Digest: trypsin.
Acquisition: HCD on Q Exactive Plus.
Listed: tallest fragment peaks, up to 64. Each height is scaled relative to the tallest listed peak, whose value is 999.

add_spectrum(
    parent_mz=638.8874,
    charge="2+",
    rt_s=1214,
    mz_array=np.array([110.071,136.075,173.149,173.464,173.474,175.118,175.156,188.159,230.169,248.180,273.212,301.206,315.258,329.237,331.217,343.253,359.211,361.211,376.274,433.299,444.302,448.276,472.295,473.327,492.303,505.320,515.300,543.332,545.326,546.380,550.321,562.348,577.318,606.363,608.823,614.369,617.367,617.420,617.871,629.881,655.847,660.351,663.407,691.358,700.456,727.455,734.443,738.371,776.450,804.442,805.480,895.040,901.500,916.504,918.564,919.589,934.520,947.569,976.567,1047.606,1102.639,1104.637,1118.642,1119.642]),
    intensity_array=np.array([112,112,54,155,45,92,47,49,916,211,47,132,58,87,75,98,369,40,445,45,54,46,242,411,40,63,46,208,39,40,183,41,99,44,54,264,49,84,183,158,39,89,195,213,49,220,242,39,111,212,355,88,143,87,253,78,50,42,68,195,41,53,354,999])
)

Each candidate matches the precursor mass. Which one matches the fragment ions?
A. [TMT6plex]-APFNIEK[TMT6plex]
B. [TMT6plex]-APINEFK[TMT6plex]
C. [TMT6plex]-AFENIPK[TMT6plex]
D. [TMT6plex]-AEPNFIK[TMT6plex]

[TMT6plex]-AFENIPK[TMT6plex] (C). A count of matched b and y ions gives 6 for A, 4 for B, 10 for C and 4 for D.

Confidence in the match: 99%
Ions assigned:
ion	m/z
y1	376.274
y2	473.327
y4	700.456
y6	976.567
b1	301.206
b2	448.276
b3	577.318
b4	691.358
b5	804.442
b6	901.500
a1	273.212
a5	776.450
precursor-H2O^2+	629.881
cleaved tag	230.169